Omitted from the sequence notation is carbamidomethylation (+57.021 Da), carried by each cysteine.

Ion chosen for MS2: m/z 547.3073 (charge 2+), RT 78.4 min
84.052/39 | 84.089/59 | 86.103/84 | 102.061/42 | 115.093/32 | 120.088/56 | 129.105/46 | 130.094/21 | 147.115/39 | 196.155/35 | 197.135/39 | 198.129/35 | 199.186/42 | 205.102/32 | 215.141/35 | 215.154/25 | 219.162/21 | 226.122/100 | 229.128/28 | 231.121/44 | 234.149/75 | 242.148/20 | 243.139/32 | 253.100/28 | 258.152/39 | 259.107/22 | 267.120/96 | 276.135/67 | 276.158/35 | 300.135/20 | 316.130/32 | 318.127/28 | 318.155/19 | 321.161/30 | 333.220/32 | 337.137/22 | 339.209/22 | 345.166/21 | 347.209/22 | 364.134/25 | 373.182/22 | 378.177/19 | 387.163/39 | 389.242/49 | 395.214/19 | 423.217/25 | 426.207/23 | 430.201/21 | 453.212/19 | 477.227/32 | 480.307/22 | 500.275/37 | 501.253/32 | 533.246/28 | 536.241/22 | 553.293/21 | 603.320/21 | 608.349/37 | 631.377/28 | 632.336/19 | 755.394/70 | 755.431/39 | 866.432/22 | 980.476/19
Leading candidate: LPQFGAFVSK - 90%
Monoisotopic mass: 1092.5968 Da | Matched intensity: 16% | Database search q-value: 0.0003 | Taxon: Helicobacter pylori | Residues the ladder does not order: L1-Q3, A6-F7
Ions assigned:
y1-H2O	129.105
y1	147.115
y2	234.149
y5^2	276.158
y3	333.220
b3	339.209
y6	608.349
y7	755.431
y8-NH3	866.432

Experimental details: Recorded for this sample: organism: Helicobacter pylori. The sample was digested using trypsin.